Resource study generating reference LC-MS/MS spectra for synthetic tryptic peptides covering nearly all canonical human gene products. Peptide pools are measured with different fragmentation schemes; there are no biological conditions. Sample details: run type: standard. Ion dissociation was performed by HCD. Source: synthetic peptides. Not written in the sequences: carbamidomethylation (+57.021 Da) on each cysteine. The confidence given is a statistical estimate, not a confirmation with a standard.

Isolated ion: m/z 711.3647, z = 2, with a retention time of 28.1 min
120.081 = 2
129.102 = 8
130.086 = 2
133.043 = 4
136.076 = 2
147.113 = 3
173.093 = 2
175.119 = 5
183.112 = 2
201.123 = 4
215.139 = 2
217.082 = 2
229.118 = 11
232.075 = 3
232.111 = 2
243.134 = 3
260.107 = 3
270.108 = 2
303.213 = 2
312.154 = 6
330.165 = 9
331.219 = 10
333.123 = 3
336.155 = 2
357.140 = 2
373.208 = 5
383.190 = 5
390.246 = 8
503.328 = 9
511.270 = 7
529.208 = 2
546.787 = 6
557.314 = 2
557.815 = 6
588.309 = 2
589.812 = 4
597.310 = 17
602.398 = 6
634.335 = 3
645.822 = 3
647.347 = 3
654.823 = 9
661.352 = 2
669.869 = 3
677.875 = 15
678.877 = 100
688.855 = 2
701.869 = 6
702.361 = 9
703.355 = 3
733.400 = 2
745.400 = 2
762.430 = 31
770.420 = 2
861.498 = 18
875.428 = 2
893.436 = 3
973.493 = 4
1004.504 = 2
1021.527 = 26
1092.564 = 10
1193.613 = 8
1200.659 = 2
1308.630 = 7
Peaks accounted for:
m/z 762.430: y6
m/z 1021.527: y8
m/z 861.498: y7
m/z 597.310: y10 2+
m/z 229.118: b2
m/z 1092.564: y9
m/z 503.328: y4
m/z 702.361: precursor-H2O 2+
m/z 330.165: b3
m/z 654.823: y11 2+
m/z 1193.613: y10
m/z 129.102: y1-H2O
m/z 390.246: y3
m/z 1308.630: y11
m/z 511.270: y8 2+
m/z 312.154: b3-H2O
m/z 546.787: y9 2+
m/z 602.398: y5
m/z 383.190: b4-H2O
m/z 373.208: y6-NH3 2+
m/z 201.123: a2
m/z 133.043: imm. C(cam)
m/z 147.113: y1
m/z 260.107: CV internal
m/z 333.123: TAC internal
m/z 645.822: y11-H2O 2+
m/z 232.075: AC internal
m/z 588.309: y10-H2O 2+
m/z 303.213: y2
m/z 173.093: TA internal
m/z 745.400: y6-NH3
m/z 1004.504: y8-NH3
m/z 232.111: CV-CO internal
m/z 130.086: y1-NH3
m/z 217.082: DT internal
Shortlist:
  IDTACVCVLSRK - 0.99
Mods: only the fixed ones
Monoisotopic mass: 1420.7167 Da
Mass error: -1.3 ppm
Cleavages seen: 11 of 11